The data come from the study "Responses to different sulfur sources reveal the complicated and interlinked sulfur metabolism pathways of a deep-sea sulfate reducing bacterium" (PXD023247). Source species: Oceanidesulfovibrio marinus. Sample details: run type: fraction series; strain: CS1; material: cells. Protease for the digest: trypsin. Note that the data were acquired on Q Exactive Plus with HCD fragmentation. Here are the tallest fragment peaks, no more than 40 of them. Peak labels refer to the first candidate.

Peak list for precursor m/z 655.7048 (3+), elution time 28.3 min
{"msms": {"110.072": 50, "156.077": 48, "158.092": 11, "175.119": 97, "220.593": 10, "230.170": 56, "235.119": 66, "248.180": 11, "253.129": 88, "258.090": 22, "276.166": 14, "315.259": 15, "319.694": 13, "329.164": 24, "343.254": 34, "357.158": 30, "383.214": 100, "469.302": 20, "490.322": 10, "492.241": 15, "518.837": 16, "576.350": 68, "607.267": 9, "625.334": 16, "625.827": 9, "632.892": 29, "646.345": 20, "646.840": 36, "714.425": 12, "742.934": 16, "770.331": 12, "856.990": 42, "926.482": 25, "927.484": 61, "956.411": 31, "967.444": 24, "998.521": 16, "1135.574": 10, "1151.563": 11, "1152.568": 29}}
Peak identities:
y1 +H	156.077
y2 +P	253.129
b4(2+)	469.302
b5(2+) +V	518.837
b6(2+) +D	576.350
b7(2+) +I	632.892
b8(2+) +Y	714.425
b9(2+) +G	742.934
b11(2+) +ID	856.990
y2-H2O	235.119
H immonium	110.072
tag ion	230.170
Sequence: [TMT6plex]-K[TMT6plex]VNHVDIYGIDPH (99%)
Modifications: a TMT 6/10/11-plex tag on the N-terminus and a TMT 6/10/11-plex tag on K1
Chemical formula: C84[13C]8H143N21[15N]2O24
Bonds covered: 8 of 12
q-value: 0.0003
Protein: Large ribosomal subunit protein bL25 (rplY, A0A6P1ZMI1)
Taxon: Oceanidesulfovibrio marinus
Neutral mass: 1964.093 Da